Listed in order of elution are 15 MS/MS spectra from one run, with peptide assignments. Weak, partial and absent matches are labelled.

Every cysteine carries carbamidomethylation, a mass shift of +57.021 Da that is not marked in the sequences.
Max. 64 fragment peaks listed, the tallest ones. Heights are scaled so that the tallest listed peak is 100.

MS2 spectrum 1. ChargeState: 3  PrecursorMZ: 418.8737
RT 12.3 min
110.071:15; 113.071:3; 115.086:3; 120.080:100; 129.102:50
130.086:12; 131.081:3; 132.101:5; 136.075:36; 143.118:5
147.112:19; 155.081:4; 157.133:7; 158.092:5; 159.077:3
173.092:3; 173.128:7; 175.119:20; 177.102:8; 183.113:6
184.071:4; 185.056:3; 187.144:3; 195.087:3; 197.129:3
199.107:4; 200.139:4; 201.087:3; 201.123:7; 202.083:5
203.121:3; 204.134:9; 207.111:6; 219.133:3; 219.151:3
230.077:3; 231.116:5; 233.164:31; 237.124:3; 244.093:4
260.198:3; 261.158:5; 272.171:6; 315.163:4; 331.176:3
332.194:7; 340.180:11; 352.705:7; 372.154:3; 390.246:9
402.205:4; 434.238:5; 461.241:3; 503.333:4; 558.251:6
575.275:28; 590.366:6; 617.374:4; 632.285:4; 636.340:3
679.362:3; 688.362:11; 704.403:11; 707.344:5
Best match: NDGTYSNLSKR
Confidence in the match: 95%
Elemental formula: C51H83N17O20
Theoretical neutral mass: 1253.6000 Da
Error: -0.6 ppm
Cleavages seen: 7 of 10
Observed mass: 1253.599 Da
Matched peaks:
136.075 imm(Y)
175.119 y1
704.403 y6
390.246 y3
352.705 y6^2
158.092 y1-NH3
202.083 a2
434.238 y7^2
617.374 y5
503.333 y4
230.077 b2

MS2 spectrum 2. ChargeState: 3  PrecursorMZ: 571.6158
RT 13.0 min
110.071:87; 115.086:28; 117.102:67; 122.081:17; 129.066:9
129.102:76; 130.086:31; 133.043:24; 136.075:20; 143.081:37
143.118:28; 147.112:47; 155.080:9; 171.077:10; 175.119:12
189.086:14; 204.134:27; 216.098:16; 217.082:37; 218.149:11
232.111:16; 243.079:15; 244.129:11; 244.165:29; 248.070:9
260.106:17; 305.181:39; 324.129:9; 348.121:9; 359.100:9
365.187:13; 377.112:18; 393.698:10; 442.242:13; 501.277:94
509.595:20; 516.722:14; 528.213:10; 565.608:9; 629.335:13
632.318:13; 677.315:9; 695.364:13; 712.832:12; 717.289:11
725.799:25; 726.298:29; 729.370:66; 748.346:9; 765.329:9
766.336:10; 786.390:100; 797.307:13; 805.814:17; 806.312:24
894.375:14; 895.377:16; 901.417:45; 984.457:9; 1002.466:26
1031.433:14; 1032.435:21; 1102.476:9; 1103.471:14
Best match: none found
Observed mass: 1711.826 Da

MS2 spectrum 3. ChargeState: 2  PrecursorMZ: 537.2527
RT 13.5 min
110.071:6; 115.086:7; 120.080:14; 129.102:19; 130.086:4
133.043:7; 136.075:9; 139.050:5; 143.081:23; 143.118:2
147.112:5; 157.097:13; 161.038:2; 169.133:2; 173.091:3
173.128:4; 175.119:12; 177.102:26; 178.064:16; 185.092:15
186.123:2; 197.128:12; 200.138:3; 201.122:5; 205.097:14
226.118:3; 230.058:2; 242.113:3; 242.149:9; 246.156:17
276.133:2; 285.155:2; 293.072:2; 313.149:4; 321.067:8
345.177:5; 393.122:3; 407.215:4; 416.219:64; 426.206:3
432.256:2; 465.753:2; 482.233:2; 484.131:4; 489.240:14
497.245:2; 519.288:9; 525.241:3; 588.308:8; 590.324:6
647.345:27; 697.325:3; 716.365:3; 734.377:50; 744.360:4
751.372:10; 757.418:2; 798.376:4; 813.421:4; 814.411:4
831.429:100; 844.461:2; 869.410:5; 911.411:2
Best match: GFATTNHPGAT
Confidence in the match: 65%
Observed mass: 1072.491 Da
Matched peaks:
177.102 a2
120.080 imm(F)
205.097 b2
110.071 imm(H)
345.177 y4
869.410 y9
798.376 y8
697.325 y7
173.091 y2-H2O
426.206 y9-H2O^2
276.133 b3
482.233 y5

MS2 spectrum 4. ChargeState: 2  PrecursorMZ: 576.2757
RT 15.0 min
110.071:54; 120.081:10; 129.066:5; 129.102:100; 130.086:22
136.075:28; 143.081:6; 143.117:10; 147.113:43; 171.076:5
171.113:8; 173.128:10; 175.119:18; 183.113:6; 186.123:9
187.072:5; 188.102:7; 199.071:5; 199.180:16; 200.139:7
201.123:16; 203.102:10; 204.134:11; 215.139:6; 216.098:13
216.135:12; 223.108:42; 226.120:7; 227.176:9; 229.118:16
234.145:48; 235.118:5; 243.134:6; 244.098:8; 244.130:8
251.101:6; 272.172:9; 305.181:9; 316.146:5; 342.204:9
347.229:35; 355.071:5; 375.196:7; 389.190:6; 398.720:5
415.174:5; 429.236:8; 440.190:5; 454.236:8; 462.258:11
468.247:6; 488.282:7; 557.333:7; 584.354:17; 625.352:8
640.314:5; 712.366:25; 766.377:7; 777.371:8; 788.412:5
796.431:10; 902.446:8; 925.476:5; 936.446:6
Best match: NTSHPFYTGK
Confidence in the match: 99%
Elemental formula: C52H74N14O16
Theoretical neutral mass: 1150.5407 Da
Error: -3.4 ppm
Cleavages seen: 6 of 9
Observed mass: 1150.537 Da
Matched peaks:
129.102 y1-H2O
110.071 imm(H)
147.113 y1
136.075 imm(Y)
712.366 y6
130.086 y1-NH3
216.098 b2
204.134 y2
120.081 imm(F)
305.181 y3
186.123 y2-H2O
188.102 a2
468.247 y4
199.071 b2-NH3
440.190 b4

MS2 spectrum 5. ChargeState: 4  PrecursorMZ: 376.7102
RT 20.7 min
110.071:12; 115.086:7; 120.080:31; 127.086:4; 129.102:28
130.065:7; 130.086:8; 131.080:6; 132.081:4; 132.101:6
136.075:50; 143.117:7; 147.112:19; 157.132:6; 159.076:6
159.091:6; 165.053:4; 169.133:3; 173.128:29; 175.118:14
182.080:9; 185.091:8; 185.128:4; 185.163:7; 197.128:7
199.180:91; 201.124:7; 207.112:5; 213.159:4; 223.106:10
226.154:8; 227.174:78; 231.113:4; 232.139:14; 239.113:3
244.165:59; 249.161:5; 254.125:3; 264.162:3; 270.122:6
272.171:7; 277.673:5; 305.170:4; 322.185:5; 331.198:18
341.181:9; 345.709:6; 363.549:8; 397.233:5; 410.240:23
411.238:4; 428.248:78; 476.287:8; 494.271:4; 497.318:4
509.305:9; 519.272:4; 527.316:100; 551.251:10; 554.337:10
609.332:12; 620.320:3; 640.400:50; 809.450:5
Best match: QWTHGGVALGPKPR
Confidence in the match: 55%
Observed mass: 1502.812 Da
Matched peaks:
175.118 y1
110.071 imm(H)
554.337 y5
476.287 y10^2
363.549 y11^3
272.171 y2
159.091 imm(W)
249.161 y4^2
397.233 y12^3
277.673 y5^2
497.318 y4

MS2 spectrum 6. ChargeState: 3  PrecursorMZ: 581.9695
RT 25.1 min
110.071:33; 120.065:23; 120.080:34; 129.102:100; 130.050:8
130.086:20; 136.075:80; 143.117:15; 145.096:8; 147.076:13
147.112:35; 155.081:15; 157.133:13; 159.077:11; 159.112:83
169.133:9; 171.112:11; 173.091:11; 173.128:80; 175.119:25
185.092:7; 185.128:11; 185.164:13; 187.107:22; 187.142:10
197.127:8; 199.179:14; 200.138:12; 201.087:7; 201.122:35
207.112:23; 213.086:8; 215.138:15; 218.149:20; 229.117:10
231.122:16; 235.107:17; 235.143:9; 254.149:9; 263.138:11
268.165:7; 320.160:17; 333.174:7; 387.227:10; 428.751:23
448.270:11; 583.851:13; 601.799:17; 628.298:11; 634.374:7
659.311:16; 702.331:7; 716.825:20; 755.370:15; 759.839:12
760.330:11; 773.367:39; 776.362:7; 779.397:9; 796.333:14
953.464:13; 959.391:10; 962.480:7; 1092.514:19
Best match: SVSIKHPDSEAFIDAK
Confidence in the match: 90%
Elemental formula: C77H122N20O26
Theoretical neutral mass: 1742.8839 Da
Error: +1.6 ppm
Cleavages seen: 5 of 15
Observed mass: 1742.887 Da
Matched peaks:
129.102 y1-H2O
159.112 a2
147.112 y1
201.122 y2-NH3
120.080 imm(F)
110.071 imm(H)
187.107 b2
130.086 y1-NH3
218.149 y2
1092.514 y10
200.138 y2-H2O
779.397 y14^2
333.174 y3

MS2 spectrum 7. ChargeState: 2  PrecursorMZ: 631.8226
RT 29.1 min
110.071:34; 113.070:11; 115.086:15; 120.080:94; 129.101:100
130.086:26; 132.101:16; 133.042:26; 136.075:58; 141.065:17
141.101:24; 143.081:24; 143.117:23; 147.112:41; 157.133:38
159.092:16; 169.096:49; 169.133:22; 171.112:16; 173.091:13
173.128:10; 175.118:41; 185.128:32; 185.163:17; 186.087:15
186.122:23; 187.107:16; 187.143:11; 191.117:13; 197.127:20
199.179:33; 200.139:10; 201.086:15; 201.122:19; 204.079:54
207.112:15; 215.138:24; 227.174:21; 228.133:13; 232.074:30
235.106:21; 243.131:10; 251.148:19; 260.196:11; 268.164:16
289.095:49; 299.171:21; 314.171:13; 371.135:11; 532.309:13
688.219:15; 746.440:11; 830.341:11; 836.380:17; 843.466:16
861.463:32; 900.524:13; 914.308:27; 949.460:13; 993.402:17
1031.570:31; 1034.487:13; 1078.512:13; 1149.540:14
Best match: CAGIDTLANTVK
Confidence in the match: 99%
Elemental formula: C52H91N15O19S
Theoretical neutral mass: 1261.6336 Da
Error: -2.4 ppm
Cleavages seen: 6 of 11
Observed mass: 1261.631 Da
Matched peaks:
129.101 y1-H2O
204.079 a2
289.095 b3
147.112 y1
861.463 y8
1031.570 y10
232.074 b2
130.086 y1-NH3
133.042 a1
299.171 LAN internal
532.309 y5
746.440 y7

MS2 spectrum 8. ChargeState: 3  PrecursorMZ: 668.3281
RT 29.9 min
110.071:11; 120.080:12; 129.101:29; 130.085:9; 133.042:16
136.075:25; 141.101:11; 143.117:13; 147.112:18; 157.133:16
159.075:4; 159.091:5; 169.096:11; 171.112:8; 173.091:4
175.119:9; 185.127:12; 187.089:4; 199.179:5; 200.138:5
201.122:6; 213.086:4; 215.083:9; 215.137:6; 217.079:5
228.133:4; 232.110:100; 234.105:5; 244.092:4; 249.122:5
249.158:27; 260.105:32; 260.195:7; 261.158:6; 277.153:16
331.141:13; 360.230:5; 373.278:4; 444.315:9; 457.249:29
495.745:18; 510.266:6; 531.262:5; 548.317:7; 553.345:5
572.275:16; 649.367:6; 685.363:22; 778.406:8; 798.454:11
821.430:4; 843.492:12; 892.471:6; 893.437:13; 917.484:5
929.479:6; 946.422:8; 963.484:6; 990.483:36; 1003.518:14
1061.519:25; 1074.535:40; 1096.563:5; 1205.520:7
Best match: TTVHAYTGDQMILDGPQR
Confidence in the match: 90%
Elemental formula: C85H135N25O29S
Theoretical neutral mass: 2001.9578 Da
Error: +2.3 ppm
Cleavages seen: 8 of 17
Observed mass: 2001.962 Da
Matched peaks:
457.249 y4
136.075 imm(Y)
685.363 y6
572.275 y5
110.071 imm(H)
798.454 y7
175.119 y1
946.422 b9
1205.520 b11
929.479 y8
510.266 b5

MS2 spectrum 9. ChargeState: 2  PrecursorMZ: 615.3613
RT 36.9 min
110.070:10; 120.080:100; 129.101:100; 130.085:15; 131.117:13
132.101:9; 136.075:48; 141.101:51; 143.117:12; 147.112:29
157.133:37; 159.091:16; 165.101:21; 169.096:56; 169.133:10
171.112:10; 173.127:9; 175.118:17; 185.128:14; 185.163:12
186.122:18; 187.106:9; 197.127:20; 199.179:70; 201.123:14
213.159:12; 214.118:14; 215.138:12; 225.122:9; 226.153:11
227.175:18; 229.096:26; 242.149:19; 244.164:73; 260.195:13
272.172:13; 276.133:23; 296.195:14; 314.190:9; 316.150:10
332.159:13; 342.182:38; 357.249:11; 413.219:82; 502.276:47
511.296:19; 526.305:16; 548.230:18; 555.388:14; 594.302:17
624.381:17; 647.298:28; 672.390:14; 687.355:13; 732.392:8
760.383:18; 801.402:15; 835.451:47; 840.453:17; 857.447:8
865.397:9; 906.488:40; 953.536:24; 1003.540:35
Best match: LIPAYSEVLPK
Confidence in the match: 99%
Elemental formula: C59H96N12O16
Theoretical neutral mass: 1228.7067 Da
Error: +1.1 ppm
Cleavages seen: 7 of 10
Observed mass: 1228.708 Da
Matched peaks:
129.101 y1-H2O
244.164 y2
199.179 a2
136.075 imm(Y)
502.276 y9^2
835.451 y7
906.488 y8
1003.540 y9
147.112 y1
647.298 PAYSEV internal
227.175 b2
548.230 PAYSE internal
130.085 y1-NH3
672.390 y6
332.159 PAY internal
357.249 y3
226.153 y2-H2O
316.150 SEV internal

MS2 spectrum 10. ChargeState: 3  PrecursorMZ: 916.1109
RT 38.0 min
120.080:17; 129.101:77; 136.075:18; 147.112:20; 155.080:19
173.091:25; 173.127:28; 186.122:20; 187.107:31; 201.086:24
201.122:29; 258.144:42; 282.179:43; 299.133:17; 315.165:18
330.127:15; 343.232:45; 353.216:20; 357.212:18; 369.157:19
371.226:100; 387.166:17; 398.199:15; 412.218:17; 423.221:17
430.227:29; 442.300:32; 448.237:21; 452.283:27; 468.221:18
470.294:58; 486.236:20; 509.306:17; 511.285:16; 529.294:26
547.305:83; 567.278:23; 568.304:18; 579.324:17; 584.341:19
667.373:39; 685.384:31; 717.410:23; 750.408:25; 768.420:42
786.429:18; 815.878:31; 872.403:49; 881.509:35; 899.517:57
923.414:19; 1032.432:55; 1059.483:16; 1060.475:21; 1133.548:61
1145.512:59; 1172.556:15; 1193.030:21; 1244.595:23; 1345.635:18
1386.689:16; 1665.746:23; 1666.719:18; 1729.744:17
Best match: TAEEEEEKIIAQGNAPLNDDGTFVR
Confidence in the match: 90%
Elemental formula: C116H184N32O45
Theoretical neutral mass: 2745.3093 Da
Error: +0.6 ppm
Cleavages seen: 6 of 24
Observed mass: 2745.311 Da
Matched peaks:
1133.548 y10
173.091 b2
567.278 y10^2
923.414 y8
155.080 b2-H2O
120.080 imm(F)
579.324 y5
1059.483 b9
1172.556 b10

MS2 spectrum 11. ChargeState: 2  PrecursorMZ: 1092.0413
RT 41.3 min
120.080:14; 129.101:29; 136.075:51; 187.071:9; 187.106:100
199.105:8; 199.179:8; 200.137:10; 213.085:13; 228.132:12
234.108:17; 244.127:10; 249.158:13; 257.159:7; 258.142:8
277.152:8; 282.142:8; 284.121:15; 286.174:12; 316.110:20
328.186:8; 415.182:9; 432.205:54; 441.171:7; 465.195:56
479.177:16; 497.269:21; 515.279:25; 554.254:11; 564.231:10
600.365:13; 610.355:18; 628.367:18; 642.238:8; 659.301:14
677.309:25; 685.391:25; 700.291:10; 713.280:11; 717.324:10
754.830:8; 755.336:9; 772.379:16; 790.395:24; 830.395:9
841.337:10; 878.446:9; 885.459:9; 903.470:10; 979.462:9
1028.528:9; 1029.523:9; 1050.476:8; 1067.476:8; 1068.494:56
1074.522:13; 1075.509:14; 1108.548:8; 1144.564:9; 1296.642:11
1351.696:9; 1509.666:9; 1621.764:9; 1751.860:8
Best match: DAEYYAQKVPDNGGIYIVPA
Confidence in the match: 99%
Elemental formula: C100H147N23O32
Theoretical neutral mass: 2182.0582 Da
Error: +4.5 ppm
Cleavages seen: 11 of 19
Observed mass: 2182.068 Da
Matched peaks:
187.106 y2
1068.494 b9
136.075 imm(Y)
316.110 b3
479.177 b4
286.174 y3
228.132 GGI internal
713.280 b6
554.254 PDNGGI internal
717.324 b13-H2O^2
841.337 b7
755.336 b14^2 13C
1621.764 b15
187.071 b2
1050.476 b9-H2O
642.238 b5
754.830 b14^2
441.171 PDNGG internal

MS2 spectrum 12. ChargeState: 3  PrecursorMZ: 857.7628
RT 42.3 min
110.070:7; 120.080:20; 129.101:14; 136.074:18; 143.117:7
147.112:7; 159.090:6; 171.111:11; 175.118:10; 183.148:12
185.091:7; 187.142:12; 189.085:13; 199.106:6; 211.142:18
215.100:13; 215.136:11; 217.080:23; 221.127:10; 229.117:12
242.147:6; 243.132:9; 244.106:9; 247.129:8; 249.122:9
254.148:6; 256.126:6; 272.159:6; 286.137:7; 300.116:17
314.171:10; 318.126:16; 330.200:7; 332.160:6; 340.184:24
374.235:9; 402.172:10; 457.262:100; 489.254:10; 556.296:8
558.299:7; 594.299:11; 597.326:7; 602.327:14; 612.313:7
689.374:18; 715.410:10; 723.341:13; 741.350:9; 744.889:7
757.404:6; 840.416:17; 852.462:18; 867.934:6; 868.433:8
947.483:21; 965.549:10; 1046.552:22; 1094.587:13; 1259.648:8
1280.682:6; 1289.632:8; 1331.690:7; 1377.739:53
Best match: SETFTTAVDNQPSVEIHVLQGE[+14.0157]R
Confidence in the match: 60%
Observed mass: 2570.267 Da
Matched peaks:
1377.739 y12
217.080 b2
120.080 imm(F)
852.462 y7
689.374 y12^2
300.116 b3-H2O
318.126 b3
1094.587 y9
189.085 a2
175.118 y1
715.410 y6
965.549 y8
868.433 y15^2 13C
744.889 y13-NH3^2
110.070 imm(H)
597.326 y10^2
286.137 AVD internal
867.934 y15^2
254.148 TAV-H2O internal
1280.682 y11
272.159 TAV internal

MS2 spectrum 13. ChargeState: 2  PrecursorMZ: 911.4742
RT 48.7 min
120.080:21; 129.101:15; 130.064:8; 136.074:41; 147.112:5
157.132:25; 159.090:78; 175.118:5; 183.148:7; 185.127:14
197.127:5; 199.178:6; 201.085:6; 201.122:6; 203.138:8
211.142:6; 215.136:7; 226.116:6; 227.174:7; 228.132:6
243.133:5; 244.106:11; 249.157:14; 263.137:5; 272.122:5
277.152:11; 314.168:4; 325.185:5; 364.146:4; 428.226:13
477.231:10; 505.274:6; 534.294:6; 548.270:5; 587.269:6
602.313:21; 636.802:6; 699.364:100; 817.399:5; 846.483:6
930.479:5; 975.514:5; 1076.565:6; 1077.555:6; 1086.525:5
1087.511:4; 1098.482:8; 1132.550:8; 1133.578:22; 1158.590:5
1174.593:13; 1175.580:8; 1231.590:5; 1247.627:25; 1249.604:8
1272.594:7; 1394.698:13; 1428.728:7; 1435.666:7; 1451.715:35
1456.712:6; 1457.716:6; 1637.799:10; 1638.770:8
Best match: AIWGFNGTERPGAVYLA
Confidence in the match: 90%
Elemental formula: C85H124N22O23
Theoretical neutral mass: 1820.9210 Da
Error: +7.1 ppm
Cleavages seen: 11 of 16
Observed mass: 1820.934 Da
Matched peaks:
159.090 imm(W)
136.074 imm(Y)
1451.715 y14
1247.627 y12
157.132 a2
1133.578 y11
120.080 imm(F)
249.157 YL-CO internal
185.127 b2
1394.698 y13
428.226 b4
244.106 WG internal
277.152 YL internal
1637.799 y15
203.138 y2
1132.550 b10
1428.728 a14
226.116 PGA internal
846.483 y8
1457.716 b14 13C
1076.565 y10
1456.712 b14
228.132 GAV internal
975.514 y9
325.185 PGAV internal
263.137 VY internal

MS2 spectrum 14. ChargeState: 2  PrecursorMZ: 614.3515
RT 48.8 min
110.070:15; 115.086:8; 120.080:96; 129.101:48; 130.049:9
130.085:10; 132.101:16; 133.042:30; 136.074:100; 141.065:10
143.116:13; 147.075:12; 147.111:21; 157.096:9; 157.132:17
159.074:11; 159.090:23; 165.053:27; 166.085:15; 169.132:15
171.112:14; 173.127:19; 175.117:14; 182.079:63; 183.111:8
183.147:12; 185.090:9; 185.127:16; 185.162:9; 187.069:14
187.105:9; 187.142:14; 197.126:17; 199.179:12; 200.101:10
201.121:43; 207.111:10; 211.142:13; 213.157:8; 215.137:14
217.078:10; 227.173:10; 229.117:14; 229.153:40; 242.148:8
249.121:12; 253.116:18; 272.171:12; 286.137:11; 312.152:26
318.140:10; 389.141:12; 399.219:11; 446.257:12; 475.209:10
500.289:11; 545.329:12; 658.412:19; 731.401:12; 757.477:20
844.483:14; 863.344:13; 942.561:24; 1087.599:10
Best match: GDLGQVLVDAIK
Confidence in the match: 90%
Elemental formula: C54H94N14O18
Theoretical neutral mass: 1226.6871 Da
Error: +1.1 ppm
Cleavages seen: 6 of 11
Observed mass: 1226.688 Da
Matched peaks:
129.101 y1-H2O
942.561 y9
147.111 y1
757.477 y7
658.412 y6
545.329 y5
446.257 y4
286.137 b3
130.085 y1-NH3

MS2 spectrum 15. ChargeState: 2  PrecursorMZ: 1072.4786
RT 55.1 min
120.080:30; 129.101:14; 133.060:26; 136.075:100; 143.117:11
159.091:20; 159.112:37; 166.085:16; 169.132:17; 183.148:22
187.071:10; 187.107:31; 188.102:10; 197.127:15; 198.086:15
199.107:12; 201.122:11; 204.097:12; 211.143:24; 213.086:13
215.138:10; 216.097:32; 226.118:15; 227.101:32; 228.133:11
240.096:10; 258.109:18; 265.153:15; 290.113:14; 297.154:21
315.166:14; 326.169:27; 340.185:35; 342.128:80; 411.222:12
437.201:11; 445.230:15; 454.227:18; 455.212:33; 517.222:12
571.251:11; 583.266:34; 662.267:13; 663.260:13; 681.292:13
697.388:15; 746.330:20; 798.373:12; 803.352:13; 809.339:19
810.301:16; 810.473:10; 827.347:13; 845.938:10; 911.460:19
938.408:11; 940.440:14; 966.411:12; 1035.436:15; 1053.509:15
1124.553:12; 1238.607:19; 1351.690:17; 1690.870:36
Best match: NTVSDYFPVEQEYGYSVF
Confidence in the match: 90%
Elemental formula: C100H134N20O33
Theoretical neutral mass: 2142.9422 Da
Error: +0.2 ppm
Cleavages seen: 6 of 17
Observed mass: 2142.943 Da
Matched peaks:
136.075 imm(Y)
583.266 PVEQE internal
216.097 b2
120.080 imm(F)
326.169 PVE internal
297.154 b3-H2O
746.330 PVEQEY internal
809.339 b7-H2O
454.227 PVEQ internal
166.085 y1
198.086 b2-H2O
265.153 y2
315.166 b3
827.347 b7
663.260 b6-NH3
517.222 b5
188.102 a2

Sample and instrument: The study tests how 312 therapeutic compounds affect the metaproteomes of six ex vivo cultured human gut microbiota, looking at functional redundancy and antimicrobial resistance proteins. This deposit holds two label-free runs from the drug-screen plates. Sample details: organism: human gut metagenome; material: feces (ex vivo cultured gut microbiota). Digest: trypsin. Recorded with HCD fragmentation (instrument: Orbitrap Exploris 480).